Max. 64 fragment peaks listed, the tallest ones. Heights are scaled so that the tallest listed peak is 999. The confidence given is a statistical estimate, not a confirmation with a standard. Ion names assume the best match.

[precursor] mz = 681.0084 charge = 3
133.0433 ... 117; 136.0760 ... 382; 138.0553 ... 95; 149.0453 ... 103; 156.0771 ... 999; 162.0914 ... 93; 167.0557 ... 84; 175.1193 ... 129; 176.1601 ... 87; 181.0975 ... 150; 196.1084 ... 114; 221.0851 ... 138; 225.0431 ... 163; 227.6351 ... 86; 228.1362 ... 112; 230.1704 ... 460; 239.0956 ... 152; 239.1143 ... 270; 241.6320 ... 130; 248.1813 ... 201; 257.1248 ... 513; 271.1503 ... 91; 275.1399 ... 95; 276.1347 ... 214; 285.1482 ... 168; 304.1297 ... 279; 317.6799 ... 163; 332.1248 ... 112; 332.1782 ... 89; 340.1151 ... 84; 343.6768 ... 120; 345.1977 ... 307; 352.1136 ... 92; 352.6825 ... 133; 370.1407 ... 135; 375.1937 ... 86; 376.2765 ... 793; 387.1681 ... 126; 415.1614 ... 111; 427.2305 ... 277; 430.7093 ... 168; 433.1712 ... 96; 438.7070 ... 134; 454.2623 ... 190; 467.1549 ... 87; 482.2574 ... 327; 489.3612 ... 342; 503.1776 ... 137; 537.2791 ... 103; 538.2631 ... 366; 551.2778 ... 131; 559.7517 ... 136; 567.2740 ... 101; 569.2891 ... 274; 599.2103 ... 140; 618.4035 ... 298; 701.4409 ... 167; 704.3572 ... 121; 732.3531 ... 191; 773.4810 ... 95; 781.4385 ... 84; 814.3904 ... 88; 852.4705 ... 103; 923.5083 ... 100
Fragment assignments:
y1 376.2765
y2 489.3612
y3 618.4035
y4 781.4385
y5 852.4705
y6 923.5083
b1 345.1977
b2 482.2574
b2^2 241.6320
b3 569.2891
b3^2 285.1482
b4 732.3531
b5^2 430.7093
b7^2 559.7517
b3-H2O 551.2778
a2 454.2623
a4 704.3572
immonium Y 136.0760
intact tag 230.1704
Peptide matches:
* [TMT6plex]-DHSYQEEAAM[Dioxidation]ELK[TMT6plex]: high
PTMs: a TMT 6/10/11-plex tag on the N-terminus, dioxidation on M10 and a TMT 6/10/11-plex tag on K13
Calculated monoisotopic mass: 2039.9876 Da
Share of listed intensity explained: 39%
Bonds covered: 11 of 12
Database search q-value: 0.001
Taxon: Mus musculus

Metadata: Taxon: Mus musculus. The sample: material: spinal cord, Triton X-100 insoluble fraction; extract: 0.5% Triton X-100 insoluble fraction. Digestion was done with trypsin. What were the spectra measured on? Orbitrap Fusion Lumos.